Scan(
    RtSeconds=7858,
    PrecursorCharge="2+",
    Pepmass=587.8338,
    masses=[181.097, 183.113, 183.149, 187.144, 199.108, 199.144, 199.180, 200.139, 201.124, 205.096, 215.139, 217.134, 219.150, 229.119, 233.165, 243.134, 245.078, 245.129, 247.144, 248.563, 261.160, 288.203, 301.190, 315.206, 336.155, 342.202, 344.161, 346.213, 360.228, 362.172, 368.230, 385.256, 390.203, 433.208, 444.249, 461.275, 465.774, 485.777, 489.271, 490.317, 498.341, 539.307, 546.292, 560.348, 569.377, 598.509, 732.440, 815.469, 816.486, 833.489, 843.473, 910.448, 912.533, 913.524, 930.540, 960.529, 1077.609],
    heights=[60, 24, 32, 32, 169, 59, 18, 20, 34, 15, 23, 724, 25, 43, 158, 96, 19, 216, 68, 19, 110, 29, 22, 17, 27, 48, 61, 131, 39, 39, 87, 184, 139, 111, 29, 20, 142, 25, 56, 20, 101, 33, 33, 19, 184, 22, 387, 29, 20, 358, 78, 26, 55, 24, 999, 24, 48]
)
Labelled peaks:
288.203	y2 +LR
385.256	y3 +P
498.341	y4 +I
569.377	y5 +A
732.440	y6 +Y
833.489	y7 +T
930.540	y8 +P
465.774	y8²⁺
1077.609	y9 +F
539.307	y9²⁺
245.129	b2 +PF
368.230	y3-NH3
912.533	y8-H2O
217.134	a2
181.097	internal-PT-H2O
199.108	internal-PT
336.155	internal-TYA
344.161	internal-PTY-H2O
362.172	internal-PTY
433.208	internal-PTYA
546.292	internal-PTYAI
Candidate: PFPTYAIPLR (prob. 99%)
Chemical formula: C58H87N13O13 | Calculated mass: 1173.6546 Da | Cleavages seen: 8 of 9 | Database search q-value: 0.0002 | From protein: K(+)-insensitive pyrophosphate-energized proton pump (hppA, Q8KDT8) | Measured neutral mass: 1173.653 Da

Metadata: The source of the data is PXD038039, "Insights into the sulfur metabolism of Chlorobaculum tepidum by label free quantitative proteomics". Sample from Chlorobaculum tepidum TLS. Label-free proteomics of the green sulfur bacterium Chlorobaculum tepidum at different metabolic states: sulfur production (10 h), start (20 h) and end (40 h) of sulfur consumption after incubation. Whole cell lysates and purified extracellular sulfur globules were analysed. Recorded for this sample: material: whole cell lysate; time: 40 hours post incubation. Cleavage enzyme: trypsin. The peptide ions were fragmented by HCD.